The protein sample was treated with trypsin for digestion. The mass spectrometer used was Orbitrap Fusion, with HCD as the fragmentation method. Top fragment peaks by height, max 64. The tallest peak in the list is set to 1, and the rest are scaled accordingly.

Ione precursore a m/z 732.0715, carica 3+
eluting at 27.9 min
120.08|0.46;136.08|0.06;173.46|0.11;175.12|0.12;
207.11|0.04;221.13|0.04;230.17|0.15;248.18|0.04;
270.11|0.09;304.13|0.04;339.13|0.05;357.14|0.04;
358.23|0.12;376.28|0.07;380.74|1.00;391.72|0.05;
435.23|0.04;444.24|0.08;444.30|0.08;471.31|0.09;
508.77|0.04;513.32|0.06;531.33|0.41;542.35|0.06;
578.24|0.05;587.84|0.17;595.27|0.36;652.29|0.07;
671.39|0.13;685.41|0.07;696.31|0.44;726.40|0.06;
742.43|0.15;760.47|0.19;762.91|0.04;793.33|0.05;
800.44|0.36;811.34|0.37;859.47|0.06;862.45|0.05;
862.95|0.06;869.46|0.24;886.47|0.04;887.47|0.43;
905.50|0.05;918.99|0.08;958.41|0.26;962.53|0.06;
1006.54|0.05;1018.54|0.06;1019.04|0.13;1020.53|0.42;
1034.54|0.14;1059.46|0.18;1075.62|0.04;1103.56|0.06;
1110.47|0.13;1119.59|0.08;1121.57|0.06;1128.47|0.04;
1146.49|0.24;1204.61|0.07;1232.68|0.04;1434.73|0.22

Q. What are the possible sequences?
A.
#1 [+229.1629]-QIAEAYDVLSDPMK[+229.1629]R: 99%

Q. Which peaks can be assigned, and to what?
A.
| m/z | ion |
|---|---|
| 175.12 | y1 |
| 760.47 | y4 |
| 380.74 | y4^2 |
| 962.53 | y6 |
| 1075.62 | y7 |
| 587.84 | y8^2 |
| 862.45 | y13^2 |
| 918.99 | y14^2 |
| 358.23 | b1 |
| 471.31 | b2 |
| 542.35 | b3 |
| 671.39 | b4 |
| 742.43 | b5 |
| 905.50 | b6 |
| 1020.53 | b7 |
| 1119.59 | b8 |
| 1232.68 | b9 |
| 1434.73 | b11 |
| 726.40 | prec-NH3^3 |
| 136.08 | immonium Y |
| 230.17 | intact tag |
| 862.95 | y13^2+i |

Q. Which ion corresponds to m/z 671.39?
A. Peak at m/z 671.39, assigned b4: the first 4 residues (QIAE), charge 1+.

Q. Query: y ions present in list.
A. y1, y4, y6, y7, y8, y13 and y14.

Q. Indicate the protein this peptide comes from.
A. DnaJ homolog subfamily B member 13 (DNAJB13, P59910), residues 47 to 61.